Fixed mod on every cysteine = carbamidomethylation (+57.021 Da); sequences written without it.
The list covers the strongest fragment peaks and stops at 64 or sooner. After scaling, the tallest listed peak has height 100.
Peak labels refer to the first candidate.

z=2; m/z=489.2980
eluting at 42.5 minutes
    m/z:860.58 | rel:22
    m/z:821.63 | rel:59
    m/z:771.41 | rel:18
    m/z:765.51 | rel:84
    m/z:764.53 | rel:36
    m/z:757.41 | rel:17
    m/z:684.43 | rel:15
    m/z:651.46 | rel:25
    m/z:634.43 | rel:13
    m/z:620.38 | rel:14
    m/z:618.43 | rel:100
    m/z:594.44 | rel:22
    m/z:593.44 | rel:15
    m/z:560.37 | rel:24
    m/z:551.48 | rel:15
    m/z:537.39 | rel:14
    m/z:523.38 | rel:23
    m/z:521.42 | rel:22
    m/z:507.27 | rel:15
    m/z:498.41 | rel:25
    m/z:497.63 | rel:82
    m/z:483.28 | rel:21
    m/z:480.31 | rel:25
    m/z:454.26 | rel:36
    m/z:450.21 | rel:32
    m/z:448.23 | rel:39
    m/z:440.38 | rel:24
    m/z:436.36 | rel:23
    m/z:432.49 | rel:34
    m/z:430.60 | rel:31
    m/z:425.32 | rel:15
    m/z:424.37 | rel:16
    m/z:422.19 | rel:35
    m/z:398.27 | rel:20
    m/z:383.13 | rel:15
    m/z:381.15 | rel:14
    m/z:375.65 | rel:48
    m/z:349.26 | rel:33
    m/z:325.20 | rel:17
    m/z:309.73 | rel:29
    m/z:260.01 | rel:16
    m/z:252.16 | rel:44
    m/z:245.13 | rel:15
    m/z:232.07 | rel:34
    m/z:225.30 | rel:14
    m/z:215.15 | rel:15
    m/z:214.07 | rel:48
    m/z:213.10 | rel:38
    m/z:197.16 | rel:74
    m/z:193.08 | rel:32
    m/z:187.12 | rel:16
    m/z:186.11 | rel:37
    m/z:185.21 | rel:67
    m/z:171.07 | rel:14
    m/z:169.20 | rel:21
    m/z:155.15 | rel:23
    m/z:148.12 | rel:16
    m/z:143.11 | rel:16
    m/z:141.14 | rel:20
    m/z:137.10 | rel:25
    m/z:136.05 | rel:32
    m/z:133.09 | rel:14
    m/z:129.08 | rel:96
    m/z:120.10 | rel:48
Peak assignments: {"155.15": "y1", "252.16": "y2", "450.21": "y4", "521.42": "y5", "618.43": "y6", "309.73": "y6^2", "765.51": "y7", "213.10": "b2", "185.21": "a2", "480.31": "parent-H2O^2", "120.10": "imm(F)"}
Suggested sequence: VIFPAPTPK[+8.0142] (prob. 99%)
Monoisotopic mass: 976.5837 Da | Matched intensity: 26% | Backbone bonds with an ion: 6 of 8 | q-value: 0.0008 | From protein: NAD(P) transhydrogenase, mitochondrial (NNT, Q13423) | Residues: 434-442 | Neutral mass: 976.581 Da | Stretches of unproven order: V1-I2, P6-T7

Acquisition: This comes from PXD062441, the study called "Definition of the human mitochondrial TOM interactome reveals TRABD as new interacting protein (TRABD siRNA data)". The sample analysed here came from Homo sapiens. Sample details: strain: HEK293 Flp-In T-REx; material: whole cell lysate; medium: SILAC DMEM high glucose with 10% dialyzed FBS; time: 72 h after siRNA transfection; silac mix: TRABD siRNA versus non-targeting siRNA. Enzyme used for proteolysis: trypsin. Run on Orbitrap Ascend, fragmented with HCD. Fragment tolerance: 0.5 m/z.